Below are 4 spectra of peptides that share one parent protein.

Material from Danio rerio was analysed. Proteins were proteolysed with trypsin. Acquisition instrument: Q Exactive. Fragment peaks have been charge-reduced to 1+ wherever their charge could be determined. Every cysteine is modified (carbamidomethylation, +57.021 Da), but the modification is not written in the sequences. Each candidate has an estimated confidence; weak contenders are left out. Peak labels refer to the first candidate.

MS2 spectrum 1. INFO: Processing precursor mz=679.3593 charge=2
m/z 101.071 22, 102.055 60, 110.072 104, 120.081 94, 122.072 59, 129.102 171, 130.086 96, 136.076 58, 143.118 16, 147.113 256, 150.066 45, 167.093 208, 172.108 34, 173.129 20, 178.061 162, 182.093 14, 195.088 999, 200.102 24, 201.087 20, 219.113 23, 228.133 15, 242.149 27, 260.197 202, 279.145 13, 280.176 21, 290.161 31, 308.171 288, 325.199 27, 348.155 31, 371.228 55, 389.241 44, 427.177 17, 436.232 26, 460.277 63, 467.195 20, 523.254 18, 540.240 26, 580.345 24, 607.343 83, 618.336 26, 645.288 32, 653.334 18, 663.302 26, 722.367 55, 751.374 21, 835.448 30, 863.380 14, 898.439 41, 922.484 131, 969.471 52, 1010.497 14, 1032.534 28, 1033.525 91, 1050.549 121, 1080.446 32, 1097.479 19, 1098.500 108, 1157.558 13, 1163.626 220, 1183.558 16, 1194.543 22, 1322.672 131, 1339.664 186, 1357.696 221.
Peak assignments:
147.11,y1 +K
260.20,y2 +I
389.24,y3 +E
460.28,y4 +A
607.34,y5 +F
722.37,y6 +D
835.45,y7 +L
922.48,y8 +S
1050.55,y9 +Q
1163.63,y10 +L
195.09,b2 +GH
308.17,b3 +L
436.23,b4 +Q
523.25,b5 +S
751.37,b7 +LD
898.44,b8 +F
969.47,b9 +A
1098.50,b10 +E
129.10,y1-H2O
130.09,y1-NH3
371.23,y3-H2O
1032.53,y9-H2O
1033.53,y9-NH3
290.16,b3-H2O
618.34,b6-H2O
167.09,a2
280.18,a3
201.09,internal AE
219.11,internal FA
242.15,internal LQ
348.16,internal FAE
101.07,imm. Q
102.06,imm. E
110.07,imm. H
120.08,imm. F
Ranked matches:
* GHLQSLDFAEIK [99%]

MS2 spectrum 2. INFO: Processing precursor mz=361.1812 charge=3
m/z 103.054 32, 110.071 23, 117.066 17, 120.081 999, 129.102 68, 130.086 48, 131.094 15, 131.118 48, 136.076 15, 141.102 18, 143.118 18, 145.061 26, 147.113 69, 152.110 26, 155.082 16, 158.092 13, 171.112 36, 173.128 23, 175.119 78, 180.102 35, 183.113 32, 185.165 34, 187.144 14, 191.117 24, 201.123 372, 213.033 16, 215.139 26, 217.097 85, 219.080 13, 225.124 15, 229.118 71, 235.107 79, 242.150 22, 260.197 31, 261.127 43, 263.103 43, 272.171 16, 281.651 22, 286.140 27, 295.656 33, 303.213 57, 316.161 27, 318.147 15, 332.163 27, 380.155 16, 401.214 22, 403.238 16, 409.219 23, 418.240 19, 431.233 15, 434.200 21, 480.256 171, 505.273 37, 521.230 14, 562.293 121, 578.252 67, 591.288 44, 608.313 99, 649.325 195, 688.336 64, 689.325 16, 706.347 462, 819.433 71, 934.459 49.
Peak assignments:
147.11,y1 +K
303.21,y2 +R
152.11,y2++
418.24,y3 +D
505.27,y4 +S
562.29,y5 +G
281.65,y5++
649.33,y6 +S
706.35,y7 +G
819.43,y8 +L
934.46,y9 +D
263.10,b2 +FD
129.10,y1-H2O
130.09,y1-NH3
401.21,y3-NH3
316.16,y6-H2O++
688.34,y7-H2O
689.33,y7-NH3
235.11,a2
117.07,internal GS-CO
143.12,internal LG-CO
145.06,internal GS
171.11,internal LG
201.12,internal DL-CO
229.12,internal DL
286.14,internal DLG
120.08,imm. F
Ranked matches:
* FDLGSGSDRK [99%]

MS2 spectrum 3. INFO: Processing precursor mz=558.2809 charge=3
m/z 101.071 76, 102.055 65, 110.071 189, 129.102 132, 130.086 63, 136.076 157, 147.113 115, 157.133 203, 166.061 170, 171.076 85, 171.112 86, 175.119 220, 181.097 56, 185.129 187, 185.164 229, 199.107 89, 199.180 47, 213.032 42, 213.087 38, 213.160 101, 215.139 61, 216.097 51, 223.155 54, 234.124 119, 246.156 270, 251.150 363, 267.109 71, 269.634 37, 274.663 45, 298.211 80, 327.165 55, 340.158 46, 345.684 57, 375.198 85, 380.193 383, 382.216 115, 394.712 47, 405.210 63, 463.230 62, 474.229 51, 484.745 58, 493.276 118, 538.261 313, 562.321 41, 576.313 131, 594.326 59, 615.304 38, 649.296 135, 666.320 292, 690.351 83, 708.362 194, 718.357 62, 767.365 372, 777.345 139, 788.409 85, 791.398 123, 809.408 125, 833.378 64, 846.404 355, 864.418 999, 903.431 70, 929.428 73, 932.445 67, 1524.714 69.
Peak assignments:
175.12,y1 +R
246.16,y2 +A
375.20,y3 +E
538.26,y4 +Y
269.63,y4++
666.32,y5 +Q
767.37,y6 +T
864.42,y7 +P
251.15,b2 +IH
380.19,b3 +E
493.28,b4 +L
594.33,b5 +T
708.36,b6 +N
809.41,b7 +T
405.21,b7++
649.30,y5-NH3
846.40,y7-H2O
474.23,y8-H2O++
576.31,b5-H2O
690.35,b6-H2O
345.68,b6-H2O++
791.40,b7-H2O
223.16,a2
171.11,internal TP-CO
181.10,internal TP-H2O
199.11,internal TP
215.14,internal LT
216.10,internal TN
267.11,internal HE
327.17,internal PTQ
101.07,imm. Q
102.06,imm. E
110.07,imm. H
136.08,imm. Y
Ranked matches:
* IHELTNTPTQYEAR [99%]

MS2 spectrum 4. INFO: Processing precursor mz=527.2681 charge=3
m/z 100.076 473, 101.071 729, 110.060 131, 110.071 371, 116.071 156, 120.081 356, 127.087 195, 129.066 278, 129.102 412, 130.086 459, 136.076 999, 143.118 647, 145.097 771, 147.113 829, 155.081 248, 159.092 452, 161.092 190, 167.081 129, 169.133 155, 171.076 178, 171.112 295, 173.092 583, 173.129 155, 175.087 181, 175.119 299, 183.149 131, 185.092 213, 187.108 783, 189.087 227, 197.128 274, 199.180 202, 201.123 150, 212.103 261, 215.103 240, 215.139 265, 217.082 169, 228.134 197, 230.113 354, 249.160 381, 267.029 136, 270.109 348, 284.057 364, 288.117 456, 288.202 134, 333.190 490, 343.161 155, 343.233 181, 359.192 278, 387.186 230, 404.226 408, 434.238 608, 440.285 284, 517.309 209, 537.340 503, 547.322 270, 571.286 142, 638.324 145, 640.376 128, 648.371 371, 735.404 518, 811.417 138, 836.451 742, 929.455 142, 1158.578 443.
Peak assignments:
147.11,y1 +K
333.19,y2 +W
434.24,y3 +T
547.32,y4 +L
648.37,y5 +T
735.40,y6 +S
836.45,y7 +T
173.09,b2 +AT
288.12,b3 +D
387.19,b4 +V
129.10,y1-H2O
130.09,y1-NH3
638.32,y11-NH3++
155.08,b2-H2O
270.11,b3-H2O
145.10,a2
359.19,a4
343.16,internal DVQ
101.07,imm. Q
159.09,imm. W
Ranked matches:
* ATDVQTQTSTLTWK [99%]

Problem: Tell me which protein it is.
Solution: Tenascin N (tnn, F1QSR3).

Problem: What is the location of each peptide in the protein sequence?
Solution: ATDVQTQTSTLTWK (706-719), IHELTNTPTQYEAR (874-887), FDLGSGSDRK (888-897), GHLQSLDFAEIK (988-999).

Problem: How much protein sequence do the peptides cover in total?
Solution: Coverage = 50/1020 residues = 5%.